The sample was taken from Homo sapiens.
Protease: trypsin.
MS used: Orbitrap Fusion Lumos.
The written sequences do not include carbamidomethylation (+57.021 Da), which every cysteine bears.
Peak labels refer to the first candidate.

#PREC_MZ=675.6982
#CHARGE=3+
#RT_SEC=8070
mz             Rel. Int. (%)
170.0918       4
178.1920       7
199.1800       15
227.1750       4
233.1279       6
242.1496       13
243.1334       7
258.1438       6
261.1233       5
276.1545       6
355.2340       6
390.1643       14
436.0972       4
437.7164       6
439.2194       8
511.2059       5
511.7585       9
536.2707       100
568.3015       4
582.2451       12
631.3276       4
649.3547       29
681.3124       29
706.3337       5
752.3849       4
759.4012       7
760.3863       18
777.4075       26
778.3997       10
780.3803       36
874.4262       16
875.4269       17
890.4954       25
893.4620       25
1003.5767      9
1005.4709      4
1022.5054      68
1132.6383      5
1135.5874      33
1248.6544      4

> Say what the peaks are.
276.1545 is y2 | 439.2194 is y3 | 536.2707 is y4 | 649.3547 is y5 | 777.4075 is y6 | 890.4954 is y7 | 1003.5767 is y8 | 511.2059 is b5 | 582.2451 is b6 | 681.3124 is b7 | 780.3803 is b8 | 893.4620 is b9 | 1022.5054 is b10 | 511.7585 is b10^2 | 1135.5874 is b11 | 568.3015 is b11^2 | 258.1438 is y2-18 | 759.4012 is y6-18 | 760.3863 is y6-17 | 1005.4709 is b10-17 | 752.3849 is a8 | 199.1800 is int. LL-28 | 227.1750 is int. LL | 233.1279 is int. PY-28 | 242.1496 is int. LQ | 243.1334 is int. LE | 261.1233 is int. PY | 355.2340 is int. LLQ | 390.1643 is int. PYE

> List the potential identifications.
NMGAHAVVLELLQIPYEK - confident

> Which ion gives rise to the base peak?
m/z 536.2707 is identified as y4, representing the last 4 residues (PYEK), charge 1+.

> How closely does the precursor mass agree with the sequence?
Taking 675.6994 as the calculated m/z, the error equals -1.8 ppm.